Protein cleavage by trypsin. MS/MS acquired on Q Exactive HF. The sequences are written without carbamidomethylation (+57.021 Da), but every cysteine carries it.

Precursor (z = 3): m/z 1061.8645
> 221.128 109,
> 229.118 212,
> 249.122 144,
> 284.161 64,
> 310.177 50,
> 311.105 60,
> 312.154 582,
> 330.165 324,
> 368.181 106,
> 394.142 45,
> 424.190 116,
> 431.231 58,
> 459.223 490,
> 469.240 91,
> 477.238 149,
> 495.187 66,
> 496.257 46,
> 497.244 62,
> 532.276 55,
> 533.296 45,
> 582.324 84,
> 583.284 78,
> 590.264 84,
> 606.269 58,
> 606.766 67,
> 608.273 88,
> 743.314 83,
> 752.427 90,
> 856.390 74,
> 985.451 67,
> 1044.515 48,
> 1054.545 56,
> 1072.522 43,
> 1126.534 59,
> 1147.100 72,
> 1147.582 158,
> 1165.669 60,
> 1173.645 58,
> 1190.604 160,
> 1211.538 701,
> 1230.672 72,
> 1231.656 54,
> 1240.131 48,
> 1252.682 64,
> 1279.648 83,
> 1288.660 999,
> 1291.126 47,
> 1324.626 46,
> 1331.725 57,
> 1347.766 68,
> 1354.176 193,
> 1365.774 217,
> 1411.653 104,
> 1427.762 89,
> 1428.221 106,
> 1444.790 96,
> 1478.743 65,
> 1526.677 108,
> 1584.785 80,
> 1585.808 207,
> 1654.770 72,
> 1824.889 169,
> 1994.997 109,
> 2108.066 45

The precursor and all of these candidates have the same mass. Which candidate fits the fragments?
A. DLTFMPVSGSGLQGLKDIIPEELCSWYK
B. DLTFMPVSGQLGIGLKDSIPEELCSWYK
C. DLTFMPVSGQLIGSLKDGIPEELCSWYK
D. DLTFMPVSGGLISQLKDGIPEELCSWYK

DLTFMPVSGQLGIGLKDSIPEELCSWYK, option B.

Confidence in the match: 0.99
Ion assignments: TF-CO internal = 221.128, b(2) = 229.118, TF internal = 249.122, PVS internal = 284.161, y(2) = 310.177, b(3)-H2O = 312.154, b(3) = 330.165, b(4)-H2O = 459.223, PVSGQ internal = 469.240, b(4) = 477.238, y(3) = 496.257, PVSGQL internal = 582.324, y(4) = 583.284, b(5)-H2O = 590.264, y(9) 2+ = 606.269, y(9) 2+ isotope = 606.766, b(5) = 608.273, y(5) = 743.314, y(6) = 856.390, y(7) = 985.451, y(18) 2+ = 1054.545, y(20) 2+ = 1147.100, y(21) 2+ = 1190.604, y(9) = 1211.538, y(22) 2+ = 1240.131, y(23)-H2O 2+ = 1279.648, y(23) 2+ = 1288.660, y(10) = 1324.626, y(24) 2+ = 1354.176, y(11) = 1411.653, y(12) = 1526.677, y(13) = 1654.770, y(15) = 1824.889, y(17) = 1994.997, y(18) = 2108.066